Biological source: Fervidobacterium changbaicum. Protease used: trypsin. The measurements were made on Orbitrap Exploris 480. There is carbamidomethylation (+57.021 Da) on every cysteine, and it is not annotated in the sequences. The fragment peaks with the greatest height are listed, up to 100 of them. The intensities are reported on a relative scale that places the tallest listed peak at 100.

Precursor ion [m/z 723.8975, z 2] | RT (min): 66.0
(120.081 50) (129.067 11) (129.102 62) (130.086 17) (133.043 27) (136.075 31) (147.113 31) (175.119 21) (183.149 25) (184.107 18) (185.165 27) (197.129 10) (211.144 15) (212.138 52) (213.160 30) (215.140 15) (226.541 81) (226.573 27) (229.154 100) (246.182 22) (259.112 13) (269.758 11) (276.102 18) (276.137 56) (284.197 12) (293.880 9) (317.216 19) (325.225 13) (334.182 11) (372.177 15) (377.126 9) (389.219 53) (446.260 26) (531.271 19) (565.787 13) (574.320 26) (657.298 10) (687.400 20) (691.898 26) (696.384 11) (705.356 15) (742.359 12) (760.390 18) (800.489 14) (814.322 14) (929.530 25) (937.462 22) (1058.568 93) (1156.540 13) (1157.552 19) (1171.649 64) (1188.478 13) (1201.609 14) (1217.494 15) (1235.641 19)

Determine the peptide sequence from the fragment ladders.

Precursor m/z 723.8975, charge 2+, neutral mass 1445.780 Da.

y series read C-terminus first; origin at water plus a proton (19.018):
y1 147.113: +128.095 = K
y2 246.182: +99.069 = V
y3 317.216: +71.034 = A
y4 446.260: +129.044 = E
y5 574.320: +128.060 = Q
y6 687.400: +113.080 = L/I
y7 800.489: +113.089 = L/I
y8 929.530: +129.041 = E
y9 1058.568: +129.038 = E
y10 1171.649: +113.081 = L/I
Remainder from the last y ion to MH+: 275.14 = a mass that would fit F + Q, or K + M(+15.99)

b ions, from the N-terminus, starting at a proton (1.007):
b2 276.137: +275.130 = a mass that would fit F + Q, or K + M(+15.99)
b3 389.219: +113.082 = L/I
b(n) 760.390: +371.171 = residues not identified by this step
b(n) 1201.609: +441.219 = residues not identified by this step
Between the last b ion and the whole peptide (MH+ - H2O): 227.17 = a mass that would fit K + V

Result: (275.130 Da)LEELLQEAVK, incomplete where a mass is shown. Each L may be isoleucine.

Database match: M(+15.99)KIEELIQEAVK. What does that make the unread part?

275.130 Da is M(+15.99)K, whose residues add up to 275.130.
Calculated mass 1445.780 Da; observed 1445.780 Da.

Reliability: very high, 99%
Fragment ions: y1-H2O (129.102) | y1-NH3 (130.086) | y1 (147.113) | b2-CH4SO (212.138) | y2-NH3 (229.154) | y2 (246.182) | b2-NH3 (259.112) | b2 (276.137) | y3 (317.216) | b3-CH4SO (325.225) | IEE internal (372.177) | b3 (389.219) | y4 (446.260) | b9^2+ (565.787) | y5 (574.320) | y6 (687.400) | p-CH4SO^2+ (691.898) | b6 (760.390) | y7 (800.489) | y8 (929.530) | y9 (1058.568) | y10 (1171.649) | b10 (1201.609)